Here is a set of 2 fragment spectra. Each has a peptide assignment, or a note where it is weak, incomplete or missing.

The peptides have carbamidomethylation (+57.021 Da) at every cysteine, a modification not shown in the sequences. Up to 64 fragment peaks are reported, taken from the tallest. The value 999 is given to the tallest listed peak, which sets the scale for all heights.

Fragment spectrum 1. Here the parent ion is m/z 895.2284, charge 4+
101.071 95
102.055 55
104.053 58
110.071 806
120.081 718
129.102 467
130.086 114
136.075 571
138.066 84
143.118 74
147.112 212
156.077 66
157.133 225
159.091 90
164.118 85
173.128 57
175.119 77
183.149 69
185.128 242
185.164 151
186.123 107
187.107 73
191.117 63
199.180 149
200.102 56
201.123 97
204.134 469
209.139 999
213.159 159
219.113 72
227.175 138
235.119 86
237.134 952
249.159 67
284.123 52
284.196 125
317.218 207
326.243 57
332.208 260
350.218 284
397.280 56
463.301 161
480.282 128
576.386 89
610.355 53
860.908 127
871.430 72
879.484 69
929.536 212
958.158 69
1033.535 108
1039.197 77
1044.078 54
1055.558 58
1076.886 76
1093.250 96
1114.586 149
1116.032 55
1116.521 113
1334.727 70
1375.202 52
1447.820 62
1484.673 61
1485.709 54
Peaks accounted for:
y1: 147.112
y2: 204.134
y3: 317.218
y4: 480.282
y10++: 610.355
y11: 1334.727
y12: 1447.820
y16++: 929.536
y19++: 1044.078
y28+++: 1039.197
y29+++: 1076.886
y30+++: 1114.586
b2: 237.134
b3: 350.218
b4: 463.301
b5: 576.386
b16++: 860.908
b26+++: 958.158
b28+++: 1033.535
y1-H2O: 129.102
y1-NH3: 130.086
y2-H2O: 186.123
y2-NH3: 187.107
b3-H2O: 332.208
a2: 209.139
int. TV-CO: 173.128
int. VI-CO: 185.164
int. II-CO: 199.180
int. TV: 201.123
int. VI: 213.159
int. II: 227.175
int. VII: 326.243
Imm-E: 102.055
Imm-M: 104.053
Imm-H: 110.071
Imm-Y: 136.075
First choice: HVIILM(ox)TDGLHNMGGDPITVIDEIRDLLYIGK
Confidence: 55%
Other candidates: HVIILMTDGLHNM(ox)GGDPITVIDEIRDLLYIGK (35%)
Protein match: Complement factor B (CFB, P00751) | Residues: 382-413

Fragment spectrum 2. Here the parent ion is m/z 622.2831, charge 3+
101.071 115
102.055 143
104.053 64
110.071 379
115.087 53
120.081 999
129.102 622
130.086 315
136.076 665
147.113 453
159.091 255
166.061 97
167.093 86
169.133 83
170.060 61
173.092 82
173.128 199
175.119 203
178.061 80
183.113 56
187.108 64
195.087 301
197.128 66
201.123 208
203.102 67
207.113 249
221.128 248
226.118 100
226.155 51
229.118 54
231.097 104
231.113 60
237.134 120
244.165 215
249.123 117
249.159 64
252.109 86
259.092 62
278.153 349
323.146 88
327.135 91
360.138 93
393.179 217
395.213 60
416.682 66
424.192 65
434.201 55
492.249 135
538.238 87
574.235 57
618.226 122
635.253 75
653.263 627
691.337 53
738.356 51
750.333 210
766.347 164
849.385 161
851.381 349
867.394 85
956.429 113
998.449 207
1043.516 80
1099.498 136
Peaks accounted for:
y1: 147.113
y2: 278.153
y3: 393.179
y4: 492.249
y6: 750.333
y7: 851.381
y8: 998.449
y9: 1099.498
b2: 195.087
b3: 252.109
b4: 323.146
b5: 424.192
b6: 538.238
b7: 653.263
b7++: 327.135
b8: 766.347
b9: 867.394
b9++: 434.201
y1-H2O: 129.102
y1-NH3: 130.086
b7-H2O: 635.253
b9-H2O: 849.385
a2: 167.093
a8: 738.356
int. AT: 173.092
int. DL-CO: 201.123
int. TE-CO: 203.102
int. TF-CO: 221.128
int. DL: 229.118
int. TE: 231.097
int. TF-H2O: 231.113
int. TF: 249.123
int. EE: 259.092
int. TEE: 360.138
Imm-E: 102.055
Imm-M: 104.053
Imm-H: 110.071
Imm-F: 120.081
First choice: GHGATNDLTFTEEVDMK
Confidence: 99%
Other candidates: n/a
Mods: none | Protein match: Inter-alpha-trypsin inhibitor heavy chain H3 (ITIH3, Q06033) | Residues: 521-537

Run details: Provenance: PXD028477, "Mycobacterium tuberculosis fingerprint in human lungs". Species in the dataset: Homo sapiens and Mycobacterium tuberculosis H37Rv. The digesting enzyme was trypsin. Acquired on Q Exactive HF-X.